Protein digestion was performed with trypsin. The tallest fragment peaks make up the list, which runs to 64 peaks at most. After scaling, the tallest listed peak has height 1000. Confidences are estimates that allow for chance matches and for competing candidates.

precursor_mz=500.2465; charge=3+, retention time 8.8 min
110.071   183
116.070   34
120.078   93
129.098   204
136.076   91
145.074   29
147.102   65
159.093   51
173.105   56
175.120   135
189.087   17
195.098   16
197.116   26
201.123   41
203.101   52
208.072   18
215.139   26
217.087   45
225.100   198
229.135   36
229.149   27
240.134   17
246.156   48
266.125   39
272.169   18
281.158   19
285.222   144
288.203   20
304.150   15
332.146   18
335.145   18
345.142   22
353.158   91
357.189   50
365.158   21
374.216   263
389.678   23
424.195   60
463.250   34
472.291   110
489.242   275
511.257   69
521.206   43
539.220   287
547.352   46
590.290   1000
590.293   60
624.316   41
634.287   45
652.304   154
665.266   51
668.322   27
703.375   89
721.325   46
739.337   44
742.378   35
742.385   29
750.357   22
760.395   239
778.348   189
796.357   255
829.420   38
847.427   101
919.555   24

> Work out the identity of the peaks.
175.120 is y1 +R; 246.156 is y2 +A; 374.216 is y3 +Q; 489.242 is y4 +D; 590.290 is y5 +T; 703.375 is y6 +I; 760.395 is y7 +G; 847.427 is y8 +S; 225.100 is b2 +SH; 353.158 is b3 +Q; 424.195 is b4 +A; 539.220 is b5 +D; 652.304 is b6 +L; 739.337 is b7 +S; 796.357 is b8 +G; 357.189 is y3-NH3; 742.385 is y7-H2O; 829.420 is y8-H2O; 335.145 is b3-H2O; 521.206 is b5-H2O; 634.287 is b6-H2O; 721.325 is b7-H2O; 778.348 is b8-H2O; 389.678 is b8-H2O(2+); 201.123 is LS internal; 215.139 is IT internal; 266.125 is HQ internal; 345.142 is TDQ internal; 110.071 is immonium H

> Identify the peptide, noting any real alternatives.
1. SHQADLSGITDQAR: confident, 99%

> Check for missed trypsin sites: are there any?
No.

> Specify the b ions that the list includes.
b2, b3, b4, b5, b6, b7 and b8.